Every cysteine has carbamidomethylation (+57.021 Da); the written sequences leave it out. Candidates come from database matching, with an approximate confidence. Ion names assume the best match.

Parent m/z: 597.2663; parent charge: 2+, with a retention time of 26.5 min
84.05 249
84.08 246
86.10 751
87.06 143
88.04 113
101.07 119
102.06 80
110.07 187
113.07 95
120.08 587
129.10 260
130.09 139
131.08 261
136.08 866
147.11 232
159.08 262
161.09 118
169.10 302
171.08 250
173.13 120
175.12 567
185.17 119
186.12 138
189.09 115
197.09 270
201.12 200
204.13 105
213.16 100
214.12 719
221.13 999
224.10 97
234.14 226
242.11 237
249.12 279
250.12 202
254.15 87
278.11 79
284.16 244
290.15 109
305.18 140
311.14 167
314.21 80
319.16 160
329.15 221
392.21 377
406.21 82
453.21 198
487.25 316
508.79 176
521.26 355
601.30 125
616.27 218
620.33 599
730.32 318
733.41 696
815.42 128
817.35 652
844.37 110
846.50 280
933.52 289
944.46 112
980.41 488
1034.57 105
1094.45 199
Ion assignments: [(175.12, "y1"), (290.15, "y2"), (453.21, "y3"), (616.27, "y4"), (730.32, "y5"), (817.35, "y6"), (980.41, "y7"), (1094.45, "y8"), (214.12, "b2"), (197.09, "b2-NH3"), (186.12, "a2"), (87.06, "imm N"), (88.04, "imm D"), (136.08, "imm Y")]
Possible identities:
1. VNYSNYYDR [0.99]
Mods: none; Molecular formula: C53H72N14O18; Calculated monoisotopic mass: 1192.5149 Da; Share of listed intensity explained: 30%; Bond coverage: 8 of 8; Measured neutral mass: 1192.518 Da; Residues whose order the peaks leave open: none
Further peaks fit a co-eluting peptide: ASTSLLVESASK, 2+, precursor 596.83. Ions: y1 147.11, b2 159.08, y2 234.14, y3 305.18, y4 392.21, y5 521.26, y6 620.33, y7 733.41, y8 846.50, y9 933.52, y10 1034.57

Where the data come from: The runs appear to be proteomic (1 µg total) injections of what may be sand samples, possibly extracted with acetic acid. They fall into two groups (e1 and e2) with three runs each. For digestion, trypsin was used. Fragmentation by HCD.